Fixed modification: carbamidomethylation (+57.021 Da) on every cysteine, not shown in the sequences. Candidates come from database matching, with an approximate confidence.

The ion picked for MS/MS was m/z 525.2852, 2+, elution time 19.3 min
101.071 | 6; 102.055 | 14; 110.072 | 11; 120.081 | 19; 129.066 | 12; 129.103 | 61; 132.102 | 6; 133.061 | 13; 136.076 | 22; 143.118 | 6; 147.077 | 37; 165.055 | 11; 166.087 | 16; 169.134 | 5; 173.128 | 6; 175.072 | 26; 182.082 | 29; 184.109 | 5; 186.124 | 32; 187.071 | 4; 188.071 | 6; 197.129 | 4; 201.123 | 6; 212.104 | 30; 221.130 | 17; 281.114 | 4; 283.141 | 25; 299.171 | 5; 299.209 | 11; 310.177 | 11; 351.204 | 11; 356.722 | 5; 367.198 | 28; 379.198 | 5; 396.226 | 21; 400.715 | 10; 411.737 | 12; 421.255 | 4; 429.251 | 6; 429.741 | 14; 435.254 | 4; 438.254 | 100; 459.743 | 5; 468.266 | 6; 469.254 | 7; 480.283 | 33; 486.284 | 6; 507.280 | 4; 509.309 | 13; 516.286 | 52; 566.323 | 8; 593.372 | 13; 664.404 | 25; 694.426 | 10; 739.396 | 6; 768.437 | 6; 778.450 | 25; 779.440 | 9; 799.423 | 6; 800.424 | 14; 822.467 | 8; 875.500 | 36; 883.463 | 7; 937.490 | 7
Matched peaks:
136.076	imm. Y
147.077	a2
175.072	b2
182.082	y1
184.109	internal PN-CO
186.124	internal GK
212.104	internal PN
283.141	internal PNA
299.171	internal NAI
299.209	internal LGK
310.177	y2
367.198	y3
396.226	internal PNAI
429.741	y8-NH3^2
438.254	y8^2
480.283	y4
509.309	internal PNAIL
516.286	precursor-H2O^2
593.372	y5
664.404	y6
778.450	y7
875.500	y8
Candidate peptides: {"SSPNAILGKY": 0.99}
Mods: none; Elemental formula: C47H76N12O15; Error: +0.5 ppm; Matched intensity: 60%; Cleavages seen: 8 of 9; Source protein: Protein-glutamine gamma-glutamyltransferase 4 (TGM4, P49221); Protein positions: 107-116; Protein's organism: Homo sapiens; Precursor neutral mass: 1048.556 Da; Order taken from the database: none

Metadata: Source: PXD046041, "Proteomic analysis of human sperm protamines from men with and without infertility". The sample is from Homo sapiens. Sample conditions: material: sperm; extract: acid-extracted protamines, gel bands of protamine 1 and 2. Cleaved with chymotrypsin. MS instrument: Orbitrap Fusion Lumos.